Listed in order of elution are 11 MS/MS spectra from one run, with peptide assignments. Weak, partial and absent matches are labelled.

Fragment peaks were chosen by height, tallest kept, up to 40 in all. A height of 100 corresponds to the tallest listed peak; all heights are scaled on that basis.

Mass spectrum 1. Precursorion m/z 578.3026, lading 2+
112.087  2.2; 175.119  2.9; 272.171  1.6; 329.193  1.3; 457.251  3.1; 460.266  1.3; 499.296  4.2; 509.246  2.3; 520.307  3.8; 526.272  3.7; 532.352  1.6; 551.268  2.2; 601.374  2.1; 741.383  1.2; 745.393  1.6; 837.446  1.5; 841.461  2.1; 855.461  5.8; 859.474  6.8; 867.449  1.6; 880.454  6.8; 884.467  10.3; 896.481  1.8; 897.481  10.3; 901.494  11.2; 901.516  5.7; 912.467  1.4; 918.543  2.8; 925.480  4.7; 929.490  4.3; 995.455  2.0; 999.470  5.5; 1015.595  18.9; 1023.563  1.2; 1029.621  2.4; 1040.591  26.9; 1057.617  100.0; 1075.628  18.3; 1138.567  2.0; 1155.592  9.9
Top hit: [+304.2071]-ARS[+79.9663]QGPR (fairly high)
Modifications: a TMTpro tag on the N-terminus and phosphorylation on S3
Calculated mass: 1154.5882 Da
Mass error: +2.1 ppm
Ions assigned:
112.087  2.2 (imm R-NH3); 175.119  2.9 (y1); 272.171  1.6 (y2); 329.193  1.3 (y3); 457.251  3.1 (y4); 460.266  1.3 (unknown); 499.296  4.2 (unknown); 509.246  2.3 (unknown); 520.307  3.8 (unknown); 526.272  3.7 (y5-H3PO4); 532.352  1.6 (b2); 551.268  2.2 (unknown); 601.374  2.1 (b3-H3PO4); 741.383  1.2 (unknown); 745.393  1.6 (unknown); 837.446  1.5 (unknown); 841.461  2.1 (unknown); 855.461  5.8 (unknown); 859.474  6.8 (unknown); 867.449  1.6 (unknown); 880.454  6.8 (unknown); 884.467  10.3 (unknown); 896.481  1.8 (unknown); 897.481  10.3 (unknown); 901.494  11.2 (unknown); 901.516  5.7 (unknown); 912.467  1.4 (unknown); 918.543  2.8 (unknown); 925.480  4.7 (unknown); 929.490  4.3 (unknown); 995.455  2.0 (unknown); 999.470  5.5 (unknown); 1015.595  18.9 (unknown); 1023.563  1.2 (unknown); 1029.621  2.4 (unknown); 1040.591  26.9 (unknown); 1057.617  100.0 (unknown); 1075.628  18.3 (unknown); 1138.567  2.0 (unknown); 1155.592  9.9 (p)

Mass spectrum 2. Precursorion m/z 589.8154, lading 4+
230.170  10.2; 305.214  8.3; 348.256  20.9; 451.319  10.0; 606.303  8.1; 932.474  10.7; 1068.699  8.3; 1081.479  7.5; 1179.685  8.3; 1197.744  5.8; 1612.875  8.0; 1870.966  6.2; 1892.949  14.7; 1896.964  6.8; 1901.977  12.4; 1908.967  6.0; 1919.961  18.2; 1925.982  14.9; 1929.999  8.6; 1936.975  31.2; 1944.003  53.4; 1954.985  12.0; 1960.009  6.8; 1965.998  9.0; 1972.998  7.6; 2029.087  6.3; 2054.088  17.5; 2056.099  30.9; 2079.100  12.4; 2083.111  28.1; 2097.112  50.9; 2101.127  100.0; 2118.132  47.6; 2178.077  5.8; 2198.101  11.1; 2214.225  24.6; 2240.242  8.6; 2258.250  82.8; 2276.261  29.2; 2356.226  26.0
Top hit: [+304.2071]-EGDRTS[+79.9663]EEGK[+304.2071]QK[+304.2071] (low) / [+304.2071]-EGDRT[+79.9663]SEEGK[+304.2071]QK[+304.2071] (very low)
Ions assigned for the first candidate:
230.170  10.2 (unknown); 305.214  8.3 (tag ion); 348.256  20.9 (unknown); 451.319  10.0 (y1); 606.303  8.1 (b3); 932.474  10.7 (b6-H3PO4); 1068.699  8.3 (y4); 1081.479  7.5 (unknown); 1179.685  8.3 (unknown); 1197.744  5.8 (y5); 1612.875  8.0 (unknown); 1870.966  6.2 (unknown); 1892.949  14.7 (unknown); 1896.964  6.8 (unknown); 1901.977  12.4 (unknown); 1908.967  6.0 (unknown); 1919.961  18.2 (unknown); 1925.982  14.9 (unknown); 1929.999  8.6 (unknown); 1936.975  31.2 (unknown); 1944.003  53.4 (unknown); 1954.985  12.0 (unknown); 1960.009  6.8 (unknown); 1965.998  9.0 (unknown); 1972.998  7.6 (unknown); 2029.087  6.3 (unknown); 2054.088  17.5 (unknown); 2056.099  30.9 (unknown); 2079.100  12.4 (unknown); 2083.111  28.1 (unknown); 2097.112  50.9 (unknown); 2101.127  100.0 (unknown); 2118.132  47.6 (unknown); 2178.077  5.8 (unknown); 2198.101  11.1 (unknown); 2214.225  24.6 (unknown); 2240.242  8.6 (unknown); 2258.250  82.8 (unknown); 2276.261  29.2 (unknown); 2356.226  26.0 (p)

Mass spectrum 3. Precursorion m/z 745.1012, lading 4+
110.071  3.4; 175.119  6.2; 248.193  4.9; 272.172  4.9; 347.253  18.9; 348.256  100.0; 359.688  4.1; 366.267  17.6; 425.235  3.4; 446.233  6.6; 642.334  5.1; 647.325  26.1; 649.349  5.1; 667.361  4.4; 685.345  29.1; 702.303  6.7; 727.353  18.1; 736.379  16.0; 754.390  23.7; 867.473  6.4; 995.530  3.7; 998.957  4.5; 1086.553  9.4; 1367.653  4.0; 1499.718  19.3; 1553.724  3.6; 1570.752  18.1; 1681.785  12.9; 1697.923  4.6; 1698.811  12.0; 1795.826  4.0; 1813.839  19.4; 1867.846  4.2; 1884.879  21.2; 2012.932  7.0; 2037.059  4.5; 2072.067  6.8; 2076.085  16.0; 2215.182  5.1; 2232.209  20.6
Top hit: [+304.2071]-TSSSSLQADQANNNAPGPRPGS[+79.9663]GSHR (low) / [+304.2071]-TSSSSLQADQANNNAPGPRPGSGS[+79.9663]HR (low)
Ions assigned for the first candidate:
110.071  3.4 (imm H); 175.119  6.2 (y1); 248.193  4.9 (unknown); 272.172  4.9 (unknown); 347.253  18.9 (unknown); 348.256  100.0 (unknown); 359.688  4.1 (unknown); 366.267  17.6 (unknown); 425.235  3.4 (unknown); 446.233  6.6 (unknown); 642.334  5.1 (unknown); 647.325  26.1 (unknown); 649.349  5.1 (b4-H2O); 667.361  4.4 (b4); 685.345  29.1 (unknown); 702.303  6.7 (unknown); 727.353  18.1 (unknown); 736.379  16.0 (b5-H2O); 754.390  23.7 (b5); 867.473  6.4 (b6); 995.530  3.7 (b7); 998.957  4.5 (unknown); 1086.553  9.4 (y11-H3PO4); 1367.653  4.0 (unknown); 1499.718  19.3 (y15-H3PO4); 1553.724  3.6 (unknown); 1570.752  18.1 (y16-H3PO4); 1681.785  12.9 (unknown); 1697.923  4.6 (unknown); 1698.811  12.0 (y17-H3PO4); 1795.826  4.0 (unknown); 1813.839  19.4 (y18-H3PO4); 1867.846  4.2 (unknown); 1884.879  21.2 (y19-H3PO4); 2012.932  7.0 (y20-H3PO4); 2037.059  4.5 (unknown); 2072.067  6.8 (unknown); 2076.085  16.0 (unknown); 2215.182  5.1 (unknown); 2232.209  20.6 (unknown)

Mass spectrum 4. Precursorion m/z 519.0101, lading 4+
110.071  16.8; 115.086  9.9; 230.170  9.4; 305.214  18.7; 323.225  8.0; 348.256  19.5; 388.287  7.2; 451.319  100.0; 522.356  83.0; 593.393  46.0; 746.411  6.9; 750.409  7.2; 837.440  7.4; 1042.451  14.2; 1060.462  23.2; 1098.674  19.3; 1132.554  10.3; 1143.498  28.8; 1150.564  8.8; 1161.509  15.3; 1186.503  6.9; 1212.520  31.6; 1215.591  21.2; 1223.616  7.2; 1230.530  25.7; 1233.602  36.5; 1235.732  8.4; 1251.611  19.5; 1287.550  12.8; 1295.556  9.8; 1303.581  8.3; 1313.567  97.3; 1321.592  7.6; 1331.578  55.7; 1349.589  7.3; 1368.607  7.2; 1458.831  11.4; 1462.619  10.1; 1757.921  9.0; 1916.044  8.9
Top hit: [+304.2071]-SRS[+79.9663]ESETSTMAAK[+304.2071] (medium) / [+304.2071]-SRSES[+79.9663]ETSTMAAK[+304.2071] (very low) / [+304.2071]-S[+79.9663]RSESETSTMAAK[+304.2071] (very low)
Ions assigned for the first candidate:
110.071  16.8 (unknown); 115.086  9.9 (unknown); 230.170  9.4 (unknown); 305.214  18.7 (tag ion); 323.225  8.0 (unknown); 348.256  19.5 (unknown); 388.287  7.2 (unknown); 451.319  100.0 (y1); 522.356  83.0 (y2); 593.393  46.0 (y3); 746.411  6.9 (b4-H3PO4); 750.409  7.2 (unknown); 837.440  7.4 (unknown); 1042.451  14.2 (b6-H2O); 1060.462  23.2 (b6); 1098.674  19.3 (unknown); 1132.554  10.3 (unknown); 1143.498  28.8 (b7-H2O); 1150.564  8.8 (b8-H3PO4); 1161.509  15.3 (b7); 1186.503  6.9 (unknown); 1212.520  31.6 (unknown); 1215.591  21.2 (unknown); 1223.616  7.2 (unknown); 1230.530  25.7 (b8-H2O); 1233.602  36.5 (unknown); 1235.732  8.4 (unknown); 1251.611  19.5 (b9-H3PO4); 1287.550  12.8 (unknown); 1295.556  9.8 (unknown); 1303.581  8.3 (unknown); 1313.567  97.3 (unknown); 1321.592  7.6 (a9); 1331.578  55.7 (b9-H2O); 1349.589  7.3 (b9); 1368.607  7.2 (unknown); 1458.831  11.4 (unknown); 1462.619  10.1 (b10-H2O); 1757.921  9.0 (unknown); 1916.044  8.9 (unknown)

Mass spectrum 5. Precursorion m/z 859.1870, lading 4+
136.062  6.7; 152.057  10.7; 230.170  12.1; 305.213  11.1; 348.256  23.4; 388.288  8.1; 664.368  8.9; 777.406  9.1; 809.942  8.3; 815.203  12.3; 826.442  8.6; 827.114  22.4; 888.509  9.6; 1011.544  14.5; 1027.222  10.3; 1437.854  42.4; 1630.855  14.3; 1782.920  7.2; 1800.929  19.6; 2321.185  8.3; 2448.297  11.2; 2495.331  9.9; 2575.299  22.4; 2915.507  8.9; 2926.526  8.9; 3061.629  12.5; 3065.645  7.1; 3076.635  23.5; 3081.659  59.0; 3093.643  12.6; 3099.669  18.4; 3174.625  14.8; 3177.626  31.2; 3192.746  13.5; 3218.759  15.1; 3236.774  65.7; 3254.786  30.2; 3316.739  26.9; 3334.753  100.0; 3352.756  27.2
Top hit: [+304.2071]-ENSAAPSPIRPHS[+79.9663]TS[+79.9663]PAK[+304.2071]EEQK[+304.2071] (very low) / [+304.2071]-ENSAAPS[+79.9663]PIRPHSTS[+79.9663]PAK[+304.2071]EEQK[+304.2071] (very low) / [+304.2071]-ENSAAPSPIRPHST[+79.9663]S[+79.9663]PAK[+304.2071]EEQK[+304.2071] (very low)
Ions assigned for the first candidate:
136.062  6.7 (unknown); 152.057  10.7 (unknown); 230.170  12.1 (unknown); 305.213  11.1 (tag ion); 348.256  23.4 (unknown); 388.288  8.1 (unknown); 664.368  8.9 (b10++); 777.406  9.1 (b5); 809.942  8.3 (unknown); 815.203  12.3 (unknown); 826.442  8.6 (unknown); 827.114  22.4 (unknown); 888.509  9.6 (unknown); 1011.544  14.5 (unknown); 1027.222  10.3 (unknown); 1437.854  42.4 (y7); 1630.855  14.3 (b13-H3PO4); 1782.920  7.2 (unknown); 1800.929  19.6 (unknown); 2321.185  8.3 (unknown); 2448.297  11.2 (unknown); 2495.331  9.9 (unknown); 2575.299  22.4 (unknown); 2915.507  8.9 (unknown); 2926.526  8.9 (unknown); 3061.629  12.5 (unknown); 3065.645  7.1 (unknown); 3076.635  23.5 (unknown); 3081.659  59.0 (unknown); 3093.643  12.6 (unknown); 3099.669  18.4 (unknown); 3174.625  14.8 (unknown); 3177.626  31.2 (unknown); 3192.746  13.5 (unknown); 3218.759  15.1 (unknown); 3236.774  65.7 (unknown); 3254.786  30.2 (unknown); 3316.739  26.9 (unknown); 3334.753  100.0 (unknown); 3352.756  27.2 (unknown)

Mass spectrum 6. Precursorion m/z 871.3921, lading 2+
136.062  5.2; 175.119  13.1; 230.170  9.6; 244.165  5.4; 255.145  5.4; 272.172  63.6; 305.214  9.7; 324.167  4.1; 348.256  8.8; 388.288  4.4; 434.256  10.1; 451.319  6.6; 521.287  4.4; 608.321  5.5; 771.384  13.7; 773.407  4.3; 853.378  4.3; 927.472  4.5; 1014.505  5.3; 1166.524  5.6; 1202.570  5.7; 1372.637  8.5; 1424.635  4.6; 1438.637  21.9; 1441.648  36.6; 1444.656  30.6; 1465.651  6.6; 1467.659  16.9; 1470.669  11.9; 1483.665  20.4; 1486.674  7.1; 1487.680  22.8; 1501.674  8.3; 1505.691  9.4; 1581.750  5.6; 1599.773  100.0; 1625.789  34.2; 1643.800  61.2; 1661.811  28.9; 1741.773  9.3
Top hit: [+304.2071]-ESSYVGSMGTS[+79.9663]PR (fairly high)
Modifications: a TMTpro tag on the N-terminus and phosphorylation on S11
Calculated mass: 1740.7715 Da
Mass error: -1.0 ppm
Ions assigned:
136.062  5.2 (unknown); 175.119  13.1 (y1); 230.170  9.6 (unknown); 244.165  5.4 (unknown); 255.145  5.4 (y2-NH3); 272.172  63.6 (y2); 305.214  9.7 (tag ion); 324.167  4.1 (unknown); 348.256  8.8 (unknown); 388.288  4.4 (unknown); 434.256  10.1 (b1); 451.319  6.6 (unknown); 521.287  4.4 (b2); 608.321  5.5 (b3); 771.384  13.7 (b4); 773.407  4.3 (unknown); 853.378  4.3 (unknown); 927.472  4.5 (b6); 1014.505  5.3 (b7); 1166.524  5.6 (unknown); 1202.570  5.7 (b9); 1372.637  8.5 (b11-H3PO4); 1424.635  4.6 (unknown); 1438.637  21.9 (unknown); 1441.648  36.6 (unknown); 1444.656  30.6 (unknown); 1465.651  6.6 (unknown); 1467.659  16.9 (unknown); 1470.669  11.9 (unknown); 1483.665  20.4 (unknown); 1486.674  7.1 (unknown); 1487.680  22.8 (unknown); 1501.674  8.3 (unknown); 1505.691  9.4 (unknown); 1581.750  5.6 (unknown); 1599.773  100.0 (unknown); 1625.789  34.2 (unknown); 1643.800  61.2 (unknown); 1661.811  28.9 (unknown); 1741.773  9.3 (p)

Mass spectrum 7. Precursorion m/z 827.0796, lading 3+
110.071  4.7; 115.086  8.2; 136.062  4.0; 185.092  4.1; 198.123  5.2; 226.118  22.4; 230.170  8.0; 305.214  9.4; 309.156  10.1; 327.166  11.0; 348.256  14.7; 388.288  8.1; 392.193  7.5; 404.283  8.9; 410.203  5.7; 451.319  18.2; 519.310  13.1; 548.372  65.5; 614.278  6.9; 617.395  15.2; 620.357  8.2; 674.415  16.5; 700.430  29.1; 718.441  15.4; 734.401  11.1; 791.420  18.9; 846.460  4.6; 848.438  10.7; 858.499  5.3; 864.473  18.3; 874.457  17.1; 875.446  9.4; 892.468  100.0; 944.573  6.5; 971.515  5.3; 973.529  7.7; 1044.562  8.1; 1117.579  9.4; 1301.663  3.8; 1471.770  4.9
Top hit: [+304.2071]-VDTNGTPQTTADSATS[+79.9663]PK[+304.2071] (high)
Modifications: a TMTpro tag on the N-terminus, phosphorylation on S16 and a TMTpro tag on K18
Calculated mass: 2478.2136 Da
Mass error: +1.3 ppm
Ions assigned:
110.071  4.7 (unknown); 115.086  8.2 (unknown); 136.062  4.0 (unknown); 185.092  4.1 (unknown); 198.123  5.2 (int. PQ-CO); 226.118  22.4 (int. PQ); 230.170  8.0 (unknown); 305.214  9.4 (tag ion); 309.156  10.1 (int. TPQ-H2O); 327.166  11.0 (int. TPQ); 348.256  14.7 (unknown); 388.288  8.1 (unknown); 392.193  7.5 (unknown); 404.283  8.9 (b1); 410.203  5.7 (unknown); 451.319  18.2 (y1); 519.310  13.1 (b2); 548.372  65.5 (y2); 614.278  6.9 (int. PQTTAD); 617.395  15.2 (y3-H3PO4); 620.357  8.2 (b3); 674.415  16.5 (unknown); 700.430  29.1 (unknown); 718.441  15.4 (y4-H3PO4); 734.401  11.1 (b4); 791.420  18.9 (b5); 846.460  4.6 (unknown); 848.438  10.7 (unknown); 858.499  5.3 (unknown); 864.473  18.3 (a6); 874.457  17.1 (b6-H2O); 875.446  9.4 (b6-NH3); 892.468  100.0 (b6); 944.573  6.5 (unknown); 971.515  5.3 (b7-H2O); 973.529  7.7 (unknown); 1044.562  8.1 (unknown); 1117.579  9.4 (b8); 1301.663  3.8 (b10-H2O); 1471.770  4.9 (unknown)

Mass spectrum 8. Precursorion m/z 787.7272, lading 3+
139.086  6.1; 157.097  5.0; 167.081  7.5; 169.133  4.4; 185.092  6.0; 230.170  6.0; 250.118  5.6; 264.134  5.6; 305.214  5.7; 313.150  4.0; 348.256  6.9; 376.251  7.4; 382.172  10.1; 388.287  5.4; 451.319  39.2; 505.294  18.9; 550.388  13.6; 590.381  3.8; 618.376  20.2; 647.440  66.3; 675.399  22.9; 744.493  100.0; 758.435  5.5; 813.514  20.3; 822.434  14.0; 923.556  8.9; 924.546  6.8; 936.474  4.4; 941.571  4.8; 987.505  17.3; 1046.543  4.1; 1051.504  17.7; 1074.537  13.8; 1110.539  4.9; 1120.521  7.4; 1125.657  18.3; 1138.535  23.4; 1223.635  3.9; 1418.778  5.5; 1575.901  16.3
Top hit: [+304.2071]-AELGM[+15.9949]NDSPSQS[+79.9663]PPVK[+304.2071] (high)
Modifications: a TMTpro tag on the N-terminus, oxidation on M5, phosphorylation on S12 and a TMTpro tag on K16
Calculated mass: 2360.1580 Da
Mass error: +0.7 ppm
Ions assigned:
139.086  6.1 (unknown); 157.097  5.0 (int. SP-CO); 167.081  7.5 (int. SP-H2O); 169.133  4.4 (unknown); 185.092  6.0 (int. SP); 230.170  6.0 (unknown); 250.118  5.6 (unknown); 264.134  5.6 (unknown); 305.214  5.7 (tag ion); 313.150  4.0 (int. PSQ); 348.256  6.9 (a1); 376.251  7.4 (b1); 382.172  10.1 (unknown); 388.287  5.4 (unknown); 451.319  39.2 (y1); 505.294  18.9 (b2); 550.388  13.6 (y2); 590.381  3.8 (a3); 618.376  20.2 (b3); 647.440  66.3 (y3); 675.399  22.9 (b4); 744.493  100.0 (y4); 758.435  5.5 (b5-CH4SO); 813.514  20.3 (y5-H3PO4); 822.434  14.0 (b5); 923.556  8.9 (unknown); 924.546  6.8 (unknown); 936.474  4.4 (b6); 941.571  4.8 (y6-H3PO4); 987.505  17.3 (b7-CH4SO); 1046.543  4.1 (unknown); 1051.504  17.7 (b7); 1074.537  13.8 (b8-CH4SO); 1110.539  4.9 (a8); 1120.521  7.4 (b8-H2O); 1125.657  18.3 (y8-H3PO4); 1138.535  23.4 (b8); 1223.635  3.9 (y8); 1418.778  5.5 (unknown); 1575.901  16.3 (unknown)

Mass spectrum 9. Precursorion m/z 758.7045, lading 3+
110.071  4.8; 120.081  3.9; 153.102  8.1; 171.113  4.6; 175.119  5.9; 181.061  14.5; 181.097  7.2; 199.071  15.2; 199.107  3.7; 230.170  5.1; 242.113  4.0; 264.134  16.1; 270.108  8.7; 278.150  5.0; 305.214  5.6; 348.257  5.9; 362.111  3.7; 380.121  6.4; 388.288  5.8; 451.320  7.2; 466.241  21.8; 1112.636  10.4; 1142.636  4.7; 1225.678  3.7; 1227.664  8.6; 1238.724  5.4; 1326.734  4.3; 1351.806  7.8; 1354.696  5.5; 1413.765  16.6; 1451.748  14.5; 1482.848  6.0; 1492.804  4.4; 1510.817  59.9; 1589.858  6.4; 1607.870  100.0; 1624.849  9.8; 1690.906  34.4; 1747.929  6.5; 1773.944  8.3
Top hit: [+42.0106]-SS[+79.9663]APTTPPSVDK[+304.2071]VDGFSR (low) / [+42.0106]-S[+79.9663]SAPTTPPSVDK[+304.2071]VDGFSR (very low) / [+42.0106]-SSAPTT[+79.9663]PPSVDK[+304.2071]VDGFSR (very low)
Ions assigned for the first candidate:
110.071  4.8 (unknown); 120.081  3.9 (imm F); 153.102  8.1 (unknown); 171.113  4.6 (int. PT-CO); 175.119  5.9 (y1); 181.061  14.5 (unknown); 181.097  7.2 (int. PT-H2O); 199.071  15.2 (b2-H3PO4); 199.107  3.7 (int. PT); 230.170  5.1 (unknown); 242.113  4.0 (unknown); 264.134  16.1 (unknown); 270.108  8.7 (b3-H3PO4); 278.150  5.0 (unknown); 305.214  5.6 (tag ion); 348.257  5.9 (unknown); 362.111  3.7 (unknown); 380.121  6.4 (unknown); 388.288  5.8 (unknown); 451.320  7.2 (unknown); 466.241  21.8 (y4); 1112.636  10.4 (y7); 1142.636  4.7 (unknown); 1225.678  3.7 (unknown); 1227.664  8.6 (y8); 1238.724  5.4 (unknown); 1326.734  4.3 (y9); 1351.806  7.8 (unknown); 1354.696  5.5 (unknown); 1413.765  16.6 (y10); 1451.748  14.5 (unknown); 1482.848  6.0 (unknown); 1492.804  4.4 (y11-H2O); 1510.817  59.9 (y11); 1589.858  6.4 (y12-H2O); 1607.870  100.0 (y12); 1624.849  9.8 (unknown); 1690.906  34.4 (y13-H2O); 1747.929  6.5 (unknown); 1773.944  8.3 (unknown)

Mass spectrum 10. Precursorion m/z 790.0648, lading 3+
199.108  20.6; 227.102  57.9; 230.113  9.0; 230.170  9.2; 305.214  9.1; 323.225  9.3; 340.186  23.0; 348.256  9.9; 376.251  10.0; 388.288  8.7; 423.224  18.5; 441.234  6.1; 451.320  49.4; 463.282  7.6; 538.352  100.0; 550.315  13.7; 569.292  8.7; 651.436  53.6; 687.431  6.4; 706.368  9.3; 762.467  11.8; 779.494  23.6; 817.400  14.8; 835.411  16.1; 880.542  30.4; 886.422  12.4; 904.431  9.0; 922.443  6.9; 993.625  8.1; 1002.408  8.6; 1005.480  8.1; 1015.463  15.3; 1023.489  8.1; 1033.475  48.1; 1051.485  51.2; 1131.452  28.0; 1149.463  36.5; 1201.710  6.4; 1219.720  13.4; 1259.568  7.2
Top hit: [+304.2071]-ASSS[+79.9663]SESEPELTQLSK[+304.2071] (low) / [+304.2071]-ASSSS[+79.9663]ESEPELTQLSK[+304.2071] (low)
Ions assigned for the first candidate:
199.108  20.6 (int. EP-CO); 227.102  57.9 (int. EP); 230.113  9.0 (int. TQ); 230.170  9.2 (unknown); 305.214  9.1 (tag ion); 323.225  9.3 (unknown); 340.186  23.0 (int. PEL); 348.256  9.9 (a1); 376.251  10.0 (b1); 388.288  8.7 (unknown); 423.224  18.5 (unknown); 441.234  6.1 (int. PELT); 451.320  49.4 (y1); 463.282  7.6 (b2); 538.352  100.0 (y2); 550.315  13.7 (b3); 569.292  8.7 (int. PELTQ); 651.436  53.6 (y3); 687.431  6.4 (unknown); 706.368  9.3 (b5-H3PO4); 762.467  11.8 (y4-NH3); 779.494  23.6 (y4); 817.400  14.8 (unknown); 835.411  16.1 (b6-H3PO4); 880.542  30.4 (y5); 886.422  12.4 (unknown); 904.431  9.0 (unknown); 922.443  6.9 (b7-H3PO4); 993.625  8.1 (y6); 1002.408  8.6 (b7-H2O); 1005.480  8.1 (unknown); 1015.463  15.3 (unknown); 1023.489  8.1 (unknown); 1033.475  48.1 (unknown); 1051.485  51.2 (b8-H3PO4); 1131.452  28.0 (b8-H2O); 1149.463  36.5 (b8); 1201.710  6.4 (y8-H2O); 1219.720  13.4 (y8); 1259.568  7.2 (unknown)

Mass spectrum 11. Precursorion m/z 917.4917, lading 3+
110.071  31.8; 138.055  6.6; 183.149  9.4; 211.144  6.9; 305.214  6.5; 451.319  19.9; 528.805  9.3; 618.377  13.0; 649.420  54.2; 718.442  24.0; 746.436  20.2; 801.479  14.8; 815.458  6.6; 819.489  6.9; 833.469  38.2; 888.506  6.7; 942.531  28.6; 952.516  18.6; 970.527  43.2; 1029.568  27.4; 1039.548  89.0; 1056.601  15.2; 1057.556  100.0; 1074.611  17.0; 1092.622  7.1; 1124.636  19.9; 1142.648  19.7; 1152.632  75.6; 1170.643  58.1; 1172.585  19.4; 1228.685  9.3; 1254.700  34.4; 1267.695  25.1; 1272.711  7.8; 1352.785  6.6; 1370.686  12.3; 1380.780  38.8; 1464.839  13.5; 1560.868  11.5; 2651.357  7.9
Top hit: [+304.2071]-ALEQSHSLPLPTPASTS[+79.9663]PTK[+304.2071] (fairly high)
Modifications: a TMTpro tag on the N-terminus, phosphorylation on S17 and a TMTpro tag on K20
Calculated mass: 2749.4549 Da
Mass error: -0.6 ppm
Ions assigned:
110.071  31.8 (imm H); 138.055  6.6 (unknown); 183.149  9.4 (int. LP-CO); 211.144  6.9 (int. LP); 305.214  6.5 (tag ion); 451.319  19.9 (y1); 528.805  9.3 (unknown); 618.377  13.0 (b3); 649.420  54.2 (y3); 718.442  24.0 (y4-H3PO4); 746.436  20.2 (b4); 801.479  14.8 (unknown); 815.458  6.6 (b5-H2O); 819.489  6.9 (y5-H3PO4); 833.469  38.2 (b5); 888.506  6.7 (unknown); 942.531  28.6 (a6); 952.516  18.6 (b6-H2O); 970.527  43.2 (b6); 1029.568  27.4 (a7); 1039.548  89.0 (b7-H2O); 1056.601  15.2 (unknown); 1057.556  100.0 (b7); 1074.611  17.0 (y8-H3PO4); 1092.622  7.1 (unknown); 1124.636  19.9 (unknown); 1142.648  19.7 (a8); 1152.632  75.6 (b8-H2O); 1170.643  58.1 (b8); 1172.585  19.4 (y8); 1228.685  9.3 (unknown); 1254.700  34.4 (unknown); 1267.695  25.1 (b9); 1272.711  7.8 (y10-H3PO4); 1352.785  6.6 (a10); 1370.686  12.3 (y10); 1380.780  38.8 (b10); 1464.839  13.5 (unknown); 1560.868  11.5 (b12-H2O); 2651.357  7.9 (unknown)

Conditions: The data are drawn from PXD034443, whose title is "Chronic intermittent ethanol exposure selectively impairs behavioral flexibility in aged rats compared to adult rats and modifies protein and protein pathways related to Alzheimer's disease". Species: Rattus norvegicus. The sample: material: hippocampus; time: aged (70 weeks old at start); extract: phosphopeptide enrichment; tmt mix: ethanol gavage and water gavage rats; fraction: 5. The peptides come from proteins digested with trypsin. MS instrument: Q Exactive HF.